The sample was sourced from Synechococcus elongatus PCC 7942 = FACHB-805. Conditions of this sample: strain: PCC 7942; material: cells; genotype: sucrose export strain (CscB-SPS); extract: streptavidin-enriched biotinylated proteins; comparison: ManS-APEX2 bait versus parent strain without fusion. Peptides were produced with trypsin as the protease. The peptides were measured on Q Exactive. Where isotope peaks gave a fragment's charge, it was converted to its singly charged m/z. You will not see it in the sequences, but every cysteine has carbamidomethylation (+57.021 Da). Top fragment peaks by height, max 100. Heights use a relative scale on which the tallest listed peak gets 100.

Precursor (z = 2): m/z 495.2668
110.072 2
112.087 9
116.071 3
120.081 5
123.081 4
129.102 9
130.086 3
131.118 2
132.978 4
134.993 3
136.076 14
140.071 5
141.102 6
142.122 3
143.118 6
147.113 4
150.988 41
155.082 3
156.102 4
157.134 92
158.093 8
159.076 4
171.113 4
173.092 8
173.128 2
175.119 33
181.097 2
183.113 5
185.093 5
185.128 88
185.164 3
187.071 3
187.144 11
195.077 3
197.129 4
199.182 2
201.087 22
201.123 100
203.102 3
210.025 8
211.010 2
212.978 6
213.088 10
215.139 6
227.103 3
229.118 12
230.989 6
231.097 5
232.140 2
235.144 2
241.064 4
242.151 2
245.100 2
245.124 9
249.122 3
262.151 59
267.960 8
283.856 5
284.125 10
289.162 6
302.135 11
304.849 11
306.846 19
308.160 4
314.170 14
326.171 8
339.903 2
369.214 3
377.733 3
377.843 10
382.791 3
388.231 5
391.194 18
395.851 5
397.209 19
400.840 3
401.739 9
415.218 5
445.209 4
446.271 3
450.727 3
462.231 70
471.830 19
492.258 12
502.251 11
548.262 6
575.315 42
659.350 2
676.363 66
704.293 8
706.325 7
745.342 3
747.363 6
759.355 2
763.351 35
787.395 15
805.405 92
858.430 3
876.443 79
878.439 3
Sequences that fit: {"IAQ[Deamidated]TIAESR": "99%"}
PTMs: deamidation on Q3 | Chemical formula: C41H72N12O16 | Calculated mass: 988.5189 Da | Cleavages seen: 8 of 8 | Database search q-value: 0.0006 | Source protein: Allophycocyanin alpha chain (apcA, P06112) | Precursor neutral mass: 988.519 Da | Residues the ladder does not order: none
Peak annotations: y1 (175.119), y2 (262.151), y3 (391.194), y4 (462.231), y5 (575.315), y6 (676.363), y7 (805.405), y8 (876.443), b2 (185.128), b3 (314.170), b4 (415.218), y1-17 (158.093), y2-17 (245.124), y4-17 (445.209), y7-18 (787.395), y8-18 (858.430), b4-18 (397.209), a2 (157.134), int AQ[Deamidated]-28 (173.092), int TI-28 (187.144), int TI-18 (197.129), int AQ[Deamidated] (201.087), int Q[Deamidated]T-28 (203.102), int Q[Deamidated]T-18 (213.088), int TI (215.139), int Q[Deamidated]T (231.097), int AQ[Deamidated]T-18 (284.125), int AQ[Deamidated]T (302.135), imm R-17 (112.087)